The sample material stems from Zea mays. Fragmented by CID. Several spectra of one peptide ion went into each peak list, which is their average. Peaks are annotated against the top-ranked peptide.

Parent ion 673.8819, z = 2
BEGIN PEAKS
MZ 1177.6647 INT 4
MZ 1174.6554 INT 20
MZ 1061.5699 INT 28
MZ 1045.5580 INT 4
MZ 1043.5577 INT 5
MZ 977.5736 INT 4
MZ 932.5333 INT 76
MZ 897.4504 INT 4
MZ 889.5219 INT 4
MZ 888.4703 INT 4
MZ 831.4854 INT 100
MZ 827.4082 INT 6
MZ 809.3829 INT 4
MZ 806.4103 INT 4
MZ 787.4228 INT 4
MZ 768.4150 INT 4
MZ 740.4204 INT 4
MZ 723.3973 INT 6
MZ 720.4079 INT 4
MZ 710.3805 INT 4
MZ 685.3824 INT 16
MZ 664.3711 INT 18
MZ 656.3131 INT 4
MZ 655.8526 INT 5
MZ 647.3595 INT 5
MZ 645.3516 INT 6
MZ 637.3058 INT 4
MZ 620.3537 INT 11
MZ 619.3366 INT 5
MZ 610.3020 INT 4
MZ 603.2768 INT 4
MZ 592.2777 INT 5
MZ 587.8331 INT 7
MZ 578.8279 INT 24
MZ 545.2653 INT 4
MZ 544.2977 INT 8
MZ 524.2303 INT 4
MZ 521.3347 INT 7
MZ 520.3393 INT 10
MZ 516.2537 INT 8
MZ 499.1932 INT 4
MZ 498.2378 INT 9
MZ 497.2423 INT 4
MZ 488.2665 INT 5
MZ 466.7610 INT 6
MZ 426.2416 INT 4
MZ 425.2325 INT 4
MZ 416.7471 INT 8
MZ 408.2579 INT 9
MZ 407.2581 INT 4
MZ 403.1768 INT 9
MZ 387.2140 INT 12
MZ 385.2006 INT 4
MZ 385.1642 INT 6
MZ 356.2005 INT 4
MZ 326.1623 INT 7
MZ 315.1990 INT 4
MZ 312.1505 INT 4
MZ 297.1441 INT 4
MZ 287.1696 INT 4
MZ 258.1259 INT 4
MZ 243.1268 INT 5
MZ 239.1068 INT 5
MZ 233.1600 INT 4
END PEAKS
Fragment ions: 407.2581 is y3+, 520.3393 is y4+, 831.4854 is y7+, 932.5333 is y8+, 466.7610 is y8++, 1061.5699 is y9+, 1174.6554 is y10+, 587.8331 is y10++, 516.2537 is b5+, 827.4082 is b8+, 1043.5577 is y9-H2O+, 578.8279 is y10-H2O++, 498.2378 is b5-H2O+, 809.3829 is b8-H2O+, 488.2665 is a5+, 243.1268 is int. LE, 312.1505 is int. PDV, 425.2325 is int. PDVL, 685.3824 is int. PDVLFL, 521.3347 is y4+ M+1
Best candidate: TALETPDVLFLK (near certain)
Monoisotopic mass: 1345.7493 Da
Intensity explained: 60%
Cleavages seen: 6 of 11